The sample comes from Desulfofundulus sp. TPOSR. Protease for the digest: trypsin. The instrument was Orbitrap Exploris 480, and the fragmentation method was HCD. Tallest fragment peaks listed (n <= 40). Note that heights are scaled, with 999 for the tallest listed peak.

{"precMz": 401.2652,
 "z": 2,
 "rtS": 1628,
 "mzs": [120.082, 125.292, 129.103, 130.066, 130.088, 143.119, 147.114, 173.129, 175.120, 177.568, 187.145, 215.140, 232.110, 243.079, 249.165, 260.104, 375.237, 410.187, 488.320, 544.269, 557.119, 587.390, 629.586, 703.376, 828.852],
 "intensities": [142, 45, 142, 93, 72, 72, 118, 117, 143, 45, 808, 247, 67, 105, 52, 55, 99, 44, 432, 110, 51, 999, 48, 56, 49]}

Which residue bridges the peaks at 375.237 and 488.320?
The spacing comes out at 113.083. That corresponds to leucine or isoleucine (L/I), residue mass 113.084.

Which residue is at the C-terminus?
That is arginine (R).

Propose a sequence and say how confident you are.
TLVLSLR (prob. 95%)

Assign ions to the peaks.
175.120 -> y1, 187.145 -> a2, 215.140 -> b2, 375.237 -> y3, 488.320 -> y4, 587.390 -> y5

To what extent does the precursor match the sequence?
Calculation gives m/z 401.2633, hence an error of +4.8 ppm.

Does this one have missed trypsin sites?
It has none.